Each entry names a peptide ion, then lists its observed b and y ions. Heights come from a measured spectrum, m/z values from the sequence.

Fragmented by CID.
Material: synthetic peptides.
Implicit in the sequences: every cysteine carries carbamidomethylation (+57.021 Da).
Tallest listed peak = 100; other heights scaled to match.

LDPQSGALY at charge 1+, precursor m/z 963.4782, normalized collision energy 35
<peaks>
454.2296 2 "b4"
510.2558 2 "y5"
541.2617 2 "b5"
598.2831 4 "b6"
669.3203 41 "b7"
735.3672 64 "y7"
782.4043 100 "b8"
</peaks>

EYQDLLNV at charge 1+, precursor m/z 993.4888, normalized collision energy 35
<peaks>
421.1718 4 "b3"
458.2973 2 "y4"
536.1987 5 "b4"
573.3243 3 "y5"
649.2828 40 "b5"
701.3828 7 "y6"
762.3668 100 "b6"
876.4098 44 "b7"
</peaks>

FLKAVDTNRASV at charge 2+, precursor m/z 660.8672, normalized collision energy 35
<peaks>
261.1598 3 "b2"
389.2547 7 "b3"
432.2565 3 "y4"
460.2918 26 "b4"
523.2931 7 "b9^2"
530.7909 69 "y10^2"
546.2994 15 "y5"
558.8116 12 "b10^2"
559.3602 29 "b5"
587.3329 13 "y11^2"
602.3276 100 "b11^2"
647.3471 34 "y6"
674.3872 19 "b6"
762.3741 49 "y7"
775.4349 2 "b7"
861.4424 57 "y8"
889.4778 2 "b8"
932.4796 75 "y9"
1045.5789 1 "b9"
1060.5746 13 "y10"
1116.6160 1 "b10"
</peaks>

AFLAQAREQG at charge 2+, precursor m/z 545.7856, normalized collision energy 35
<peaks>
204.0979 3 "y2"
219.1128 23 "b2"
332.1969 34 "b3"
333.1405 9 "y3"
344.6723 5 "y6^2"
379.7190 3 "b7^2"
403.2340 26 "b4"
436.7329 38 "y8^2"
444.2403 13 "b8^2"
489.2416 50 "y4"
508.2696 92 "b9^2"
510.2671 11 "y9^2"
531.2925 100 "b5"
560.2787 45 "y5"
602.3297 14 "b6"
688.3373 48 "y6"
758.4308 21 "b7"
759.3744 62 "y7"
872.4584 24 "y8"
887.4734 15 "b8"
</peaks>

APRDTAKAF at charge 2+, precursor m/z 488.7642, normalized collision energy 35
<peaks>
166.0863 7 "y1"
237.1234 12 "y2"
365.2183 2 "y3"
370.7061 24 "b7^2"
404.7192 1 "y7^2"
406.2247 100 "b8^2"
440.2252 7 "b4"
453.2456 4 "y8^2"
537.3031 4 "y5"
541.2729 2 "b5"
612.3100 26 "b6"
740.4050 33 "b7"
811.4421 1 "b8"
</peaks>

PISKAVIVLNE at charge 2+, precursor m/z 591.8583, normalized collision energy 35
<peaks>
211.1441 6 "b2"
262.1034 55 "y2"
375.1874 42 "y3"
404.7682 6 "b8^2"
426.2711 13 "b4"
461.3102 29 "b9^2"
474.2558 45 "y4"
486.7899 3 "y9^2"
497.3082 10 "b5"
518.3317 29 "b10^2"
543.3319 39 "y10^2"
596.3766 13 "b6"
686.4083 6 "y6"
709.4607 90 "b7"
757.4454 16 "y7"
808.5291 100 "b8"
921.6132 97 "b9"
972.5724 32 "y9"
1035.6561 6 "b10"
</peaks>

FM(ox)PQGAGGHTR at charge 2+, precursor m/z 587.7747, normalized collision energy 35
<peaks>
276.1666 1 "y2"
295.1111 23 "b2"
440.7228 44 "y9^2"
470.2470 2 "y4"
514.2405 4 "y10^2"
520.2224 3 "b4"
527.2685 6 "y5"
598.3056 1 "y6"
648.2810 3 "b6"
655.3270 9 "y7"
880.4384 100 "y9"
899.3829 1 "b9"
1000.4305 2 "b10"
1027.4738 1 "y10"
</peaks>